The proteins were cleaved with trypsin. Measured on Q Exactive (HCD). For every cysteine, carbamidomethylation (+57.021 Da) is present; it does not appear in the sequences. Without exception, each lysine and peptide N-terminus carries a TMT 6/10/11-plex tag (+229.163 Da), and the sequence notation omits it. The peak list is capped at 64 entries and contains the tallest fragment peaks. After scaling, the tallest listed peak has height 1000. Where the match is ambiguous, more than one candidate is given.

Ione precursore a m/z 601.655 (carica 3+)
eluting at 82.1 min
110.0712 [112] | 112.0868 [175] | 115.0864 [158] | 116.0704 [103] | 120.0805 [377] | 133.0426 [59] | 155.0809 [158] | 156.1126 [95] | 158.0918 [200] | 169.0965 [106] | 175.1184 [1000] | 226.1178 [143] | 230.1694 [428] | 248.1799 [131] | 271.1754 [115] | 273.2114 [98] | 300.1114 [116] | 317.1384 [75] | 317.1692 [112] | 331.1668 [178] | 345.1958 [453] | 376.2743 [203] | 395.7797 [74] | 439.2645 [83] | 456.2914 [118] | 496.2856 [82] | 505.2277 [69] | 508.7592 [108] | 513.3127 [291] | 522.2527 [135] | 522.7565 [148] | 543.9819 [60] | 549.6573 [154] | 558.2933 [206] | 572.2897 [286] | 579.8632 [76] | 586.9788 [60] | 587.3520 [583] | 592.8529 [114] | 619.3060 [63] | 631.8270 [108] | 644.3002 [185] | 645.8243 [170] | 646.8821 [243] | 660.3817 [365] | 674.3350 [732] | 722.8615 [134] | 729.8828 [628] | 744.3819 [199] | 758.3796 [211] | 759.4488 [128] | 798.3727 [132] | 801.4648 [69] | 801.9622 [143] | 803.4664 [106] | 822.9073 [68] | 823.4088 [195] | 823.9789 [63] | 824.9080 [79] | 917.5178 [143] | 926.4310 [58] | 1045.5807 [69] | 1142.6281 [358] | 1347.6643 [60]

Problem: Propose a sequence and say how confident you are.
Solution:
  DCRPGAGTVFGPALR: very strong, 99%

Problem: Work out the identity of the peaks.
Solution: 175.1184 y1, 456.2914 y4, 513.3127 y5, 660.3817 y6, 759.4488 y7, 917.5178 y9, 1045.5807 y11, 1142.6281 y12, 729.8828 y14 2+, 345.1958 b1, 505.2277 b2, 331.1668 b3 2+, 758.3796 b4, 522.7565 b8 2+, 572.2897 b9 2+, 645.8243 b10 2+, 1347.6643 b11, 674.3350 b11 2+, 722.8615 b12 2+, 158.0918 y1-NH3, 271.1754 y2-NH3, 439.2645 y4-NH3, 496.2856 y5-NH3, 644.3002 b3-NH3, 798.3727 b5-NH3, 926.4310 b7-NH3, 155.0809 internal-PG, 169.0965 internal-PA, 226.1178 internal-PGA, 317.1384 internal-CR, 112.0868 imm(R-NH3), 120.0805 imm(F), 133.0426 imm(C(cam)), 230.1694 tag ion

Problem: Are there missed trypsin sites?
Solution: No missed sites.

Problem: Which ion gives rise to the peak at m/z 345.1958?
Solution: The ion at m/z 345.1958 is b1, corresponding to the first residue (D), charge 1+.

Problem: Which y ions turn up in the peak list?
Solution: y1, y4, y5, y6, y7, y9, y11, y12 and y14.